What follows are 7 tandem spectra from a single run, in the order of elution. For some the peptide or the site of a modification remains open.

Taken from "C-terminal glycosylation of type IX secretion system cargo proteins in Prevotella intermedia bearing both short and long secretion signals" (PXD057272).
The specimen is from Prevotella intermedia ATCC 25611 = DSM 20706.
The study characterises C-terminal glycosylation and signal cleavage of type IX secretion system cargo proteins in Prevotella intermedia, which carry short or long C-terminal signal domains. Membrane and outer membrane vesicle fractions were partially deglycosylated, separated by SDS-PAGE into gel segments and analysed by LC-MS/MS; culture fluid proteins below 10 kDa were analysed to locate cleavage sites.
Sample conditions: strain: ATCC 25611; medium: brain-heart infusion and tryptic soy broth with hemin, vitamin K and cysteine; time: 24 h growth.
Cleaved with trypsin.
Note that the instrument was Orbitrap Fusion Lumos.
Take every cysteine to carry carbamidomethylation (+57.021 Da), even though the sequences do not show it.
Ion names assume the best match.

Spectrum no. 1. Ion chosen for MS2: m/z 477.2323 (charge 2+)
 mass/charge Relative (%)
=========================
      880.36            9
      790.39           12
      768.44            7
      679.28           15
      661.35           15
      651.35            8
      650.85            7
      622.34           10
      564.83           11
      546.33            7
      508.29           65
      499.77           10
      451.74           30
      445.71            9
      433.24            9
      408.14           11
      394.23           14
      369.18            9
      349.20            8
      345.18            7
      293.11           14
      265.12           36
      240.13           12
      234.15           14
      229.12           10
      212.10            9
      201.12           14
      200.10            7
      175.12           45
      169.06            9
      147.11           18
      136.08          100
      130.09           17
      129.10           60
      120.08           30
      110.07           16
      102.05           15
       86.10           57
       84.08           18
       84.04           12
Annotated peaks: no assignments
Candidate: no reliable match
Observed mass: 952.450 Da

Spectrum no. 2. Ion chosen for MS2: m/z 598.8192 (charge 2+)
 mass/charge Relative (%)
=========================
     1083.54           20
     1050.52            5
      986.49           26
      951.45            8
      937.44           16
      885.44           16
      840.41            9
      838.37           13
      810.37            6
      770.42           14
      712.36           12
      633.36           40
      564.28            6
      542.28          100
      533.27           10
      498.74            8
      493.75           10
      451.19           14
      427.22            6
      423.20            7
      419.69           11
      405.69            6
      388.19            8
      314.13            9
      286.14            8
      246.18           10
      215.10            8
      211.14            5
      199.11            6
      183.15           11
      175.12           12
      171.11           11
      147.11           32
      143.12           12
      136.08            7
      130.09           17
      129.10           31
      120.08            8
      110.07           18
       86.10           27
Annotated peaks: no assignments
Candidate: unknown
Observed mass: 1195.624 Da

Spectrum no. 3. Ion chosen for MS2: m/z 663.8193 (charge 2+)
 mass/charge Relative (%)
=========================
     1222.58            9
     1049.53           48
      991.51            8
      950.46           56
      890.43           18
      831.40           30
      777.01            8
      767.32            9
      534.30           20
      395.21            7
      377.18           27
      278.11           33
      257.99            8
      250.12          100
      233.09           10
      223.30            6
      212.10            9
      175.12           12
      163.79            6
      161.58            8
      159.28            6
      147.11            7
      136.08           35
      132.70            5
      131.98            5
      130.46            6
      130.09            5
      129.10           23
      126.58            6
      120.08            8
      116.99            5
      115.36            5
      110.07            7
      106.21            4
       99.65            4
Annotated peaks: no assignments
Candidate: none found
Observed mass: 1325.624 Da

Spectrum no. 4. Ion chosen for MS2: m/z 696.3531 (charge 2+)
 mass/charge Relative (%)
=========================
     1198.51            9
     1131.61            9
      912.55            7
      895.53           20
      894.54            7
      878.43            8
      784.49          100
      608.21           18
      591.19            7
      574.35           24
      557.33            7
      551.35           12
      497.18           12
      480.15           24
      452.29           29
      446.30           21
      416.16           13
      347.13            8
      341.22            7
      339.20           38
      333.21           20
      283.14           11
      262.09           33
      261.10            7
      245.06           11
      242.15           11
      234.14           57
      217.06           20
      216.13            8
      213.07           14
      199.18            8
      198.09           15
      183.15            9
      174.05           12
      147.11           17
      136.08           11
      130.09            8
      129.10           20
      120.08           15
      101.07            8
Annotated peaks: no assignments
Candidate: not identified
Observed mass: 1390.692 Da

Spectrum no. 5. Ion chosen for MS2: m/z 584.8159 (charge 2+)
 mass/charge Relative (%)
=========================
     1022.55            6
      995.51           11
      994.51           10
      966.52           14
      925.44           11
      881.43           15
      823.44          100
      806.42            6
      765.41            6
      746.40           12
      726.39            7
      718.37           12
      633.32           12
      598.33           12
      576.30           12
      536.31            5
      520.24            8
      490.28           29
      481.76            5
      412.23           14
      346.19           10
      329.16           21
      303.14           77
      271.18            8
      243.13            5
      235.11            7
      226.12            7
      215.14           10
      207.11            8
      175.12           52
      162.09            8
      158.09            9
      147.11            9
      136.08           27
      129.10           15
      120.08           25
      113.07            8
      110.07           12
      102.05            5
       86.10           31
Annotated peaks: no assignments
Candidate: no peptide assigned
Observed mass: 1167.617 Da

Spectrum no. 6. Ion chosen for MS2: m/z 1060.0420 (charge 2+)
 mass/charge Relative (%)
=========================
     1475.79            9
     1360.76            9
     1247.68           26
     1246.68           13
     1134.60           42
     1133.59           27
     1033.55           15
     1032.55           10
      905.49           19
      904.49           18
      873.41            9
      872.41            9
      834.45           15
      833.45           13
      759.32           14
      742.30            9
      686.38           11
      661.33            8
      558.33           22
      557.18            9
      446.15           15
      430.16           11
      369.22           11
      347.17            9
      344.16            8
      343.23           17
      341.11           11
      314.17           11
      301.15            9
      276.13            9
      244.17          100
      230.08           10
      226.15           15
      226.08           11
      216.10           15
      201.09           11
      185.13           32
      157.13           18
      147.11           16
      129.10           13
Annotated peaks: no assignments
Candidate: unidentified
Observed mass: 2118.069 Da

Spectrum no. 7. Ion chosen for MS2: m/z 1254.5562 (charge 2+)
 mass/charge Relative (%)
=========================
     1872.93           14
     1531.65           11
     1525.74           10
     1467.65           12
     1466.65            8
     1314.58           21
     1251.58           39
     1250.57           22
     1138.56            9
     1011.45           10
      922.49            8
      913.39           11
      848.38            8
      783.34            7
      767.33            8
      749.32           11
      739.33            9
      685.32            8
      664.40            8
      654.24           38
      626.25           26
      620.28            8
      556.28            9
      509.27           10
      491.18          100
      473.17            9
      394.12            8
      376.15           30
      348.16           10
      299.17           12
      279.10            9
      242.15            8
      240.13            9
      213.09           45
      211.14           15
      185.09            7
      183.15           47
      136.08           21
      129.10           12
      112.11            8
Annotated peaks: no assignments
Candidate: unidentified
Observed mass: 2507.098 Da